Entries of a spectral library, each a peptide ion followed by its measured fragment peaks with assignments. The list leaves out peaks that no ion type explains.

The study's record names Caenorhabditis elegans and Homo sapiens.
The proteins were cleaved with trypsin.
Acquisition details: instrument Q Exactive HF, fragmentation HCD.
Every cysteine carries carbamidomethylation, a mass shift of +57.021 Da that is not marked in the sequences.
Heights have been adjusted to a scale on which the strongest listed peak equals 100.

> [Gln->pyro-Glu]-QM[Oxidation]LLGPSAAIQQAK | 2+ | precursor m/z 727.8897
[
1083.615 = 4 [y11]
970.533 = 42 [y10]
913.512 = 24 [y9]
816.459 = 8 [y8]
658.392 = 12 [y6]
587.352 = 14 [y5]
542.265 = 9 [b5]
485.240 = 12 [b4]
474.268 = 18 [y4]
457.250 = 25 [a4]
456.256 = 9 [y4-H2O]
372.159 = 97 [b3]
346.210 = 8 [y3]
344.164 = 40 [a3]
329.183 = 6 [y3-NH3]
328.197 = 5 [y3-H2O]
327.167 = 9 [int(PSAA)]
308.162 = 4 [b3-CH4SO]
259.075 = 100 [b2]
256.130 = 4 [int(PSA)]
242.150 = 6 [int(IQ)]
218.150 = 9 [y2]
201.123 = 6 [y2-NH3]
200.140 = 4 [y2-H2O]
195.076 = 7 [b2-CH4SO]
185.092 = 5 [int(PS)]
167.081 = 9 [int(PS-H2O)]
157.098 = 4 [int(PS-CO)]
155.082 = 5 [int(GP)]
147.113 = 20 [y1]
130.087 = 11 [y1-NH3]
129.102 = 20 [y1-H2O]
104.053 = 4 [imm. M]
101.072 = 6 [imm. Q]
]
Reliability: confident

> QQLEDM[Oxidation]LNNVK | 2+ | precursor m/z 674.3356
[
1091.539 = 15 [y9]
978.456 = 15 [y8]
849.413 = 26 [y7]
785.421 = 26 [y7-CH4SO]
670.386 = 12 [y6-CH4SO]
665.327 = 23 [precursor-H2O(2+)]
596.270 = 14 [b5-H2O]
587.351 = 14 [y5]
474.272 = 25 [y4]
457.242 = 13 [y4-NH3]
360.225 = 21 [y3]
358.160 = 13 [int(LED)]
353.183 = 32 [b3-NH3]
352.199 = 12 [b3-H2O]
257.125 = 24 [b2]
246.180 = 21 [y2]
240.098 = 86 [b2-NH3]
239.115 = 50 [b2-H2O]
147.113 = 100 [y1]
130.087 = 50 [y1-NH3]
129.103 = 79 [y1-H2O]
102.055 = 39 [imm. E]
101.072 = 43 [a1]
]
Reliability: confident

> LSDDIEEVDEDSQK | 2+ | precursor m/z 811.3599
[
1508.625 = 17 [y13]
1421.593 = 19 [y12]
1191.529 = 24 [y10]
1078.455 = 93 [y9]
1060.448 = 23 [y9-H2O]
949.415 = 48 [y8]
820.372 = 34 [y7]
721.299 = 62 [y6]
606.274 = 32 [y5]
477.230 = 27 [y4]
431.177 = 100 [b4]
413.167 = 22 [b4-H2O]
403.182 = 22 [a4]
362.204 = 40 [y3]
358.164 = 14 [int(DIE)]
344.145 = 15 [int(DDI)]
318.092 = 73 [int(SDD)]
316.151 = 21 [b3]
298.141 = 21 [b3-H2O]
275.172 = 20 [y2]
258.144 = 13 [y2-NH3]
243.133 = 14 [int(IE)]
231.062 = 12 [int(DD)]
229.118 = 13 [int(DI)]
215.140 = 12 [int(IE-CO)]
201.123 = 74 [b2]
183.113 = 18 [b2-H2O]
173.129 = 52 [a2]
147.113 = 42 [y1]
130.086 = 13 [y1-NH3]
129.102 = 44 [y1-H2O]
]
Reliability: confident